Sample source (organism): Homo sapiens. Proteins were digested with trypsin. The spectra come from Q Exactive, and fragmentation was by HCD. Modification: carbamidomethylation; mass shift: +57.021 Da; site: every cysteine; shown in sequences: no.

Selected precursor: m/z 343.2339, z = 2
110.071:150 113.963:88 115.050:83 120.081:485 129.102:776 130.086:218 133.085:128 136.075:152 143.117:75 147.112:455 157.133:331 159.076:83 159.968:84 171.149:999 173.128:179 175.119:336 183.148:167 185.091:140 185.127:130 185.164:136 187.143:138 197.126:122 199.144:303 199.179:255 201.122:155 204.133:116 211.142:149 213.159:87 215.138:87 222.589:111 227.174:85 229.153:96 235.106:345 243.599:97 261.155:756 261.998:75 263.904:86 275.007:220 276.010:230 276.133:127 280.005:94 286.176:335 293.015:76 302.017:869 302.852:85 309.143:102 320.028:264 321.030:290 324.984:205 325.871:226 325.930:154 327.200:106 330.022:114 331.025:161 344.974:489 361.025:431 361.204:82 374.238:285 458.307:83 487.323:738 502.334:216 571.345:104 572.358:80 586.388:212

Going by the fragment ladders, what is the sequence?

With a charge of 2+, the precursor at m/z 343.2339 amounts to 684.453 Da as a neutral molecule.

From the C-terminus, the y series, with water plus one proton (19.018) as its origin:
y1 147.112: +128.094 = K
y2 204.133: +57.021 = G
y3 261.155: +57.022 = G
y4 374.238: +113.083 = L/I
y5 487.323: +113.085 = L/I
y6 586.388: +99.065 = V
Gap from the last y ion to MH+: 99.07 = V

It matches VVLIGGK, which is 684.453 Da by calculation. The mass differences alone cannot distinguish L from I.

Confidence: 99%
Fragment matches: 129.102: y1-H2O, 130.086: y1-NH3, 147.112: y1, 171.149: a2, 199.144: b2, 204.133: y2, 261.155: y3, 374.238: y4, 487.323: y5, 586.388: y6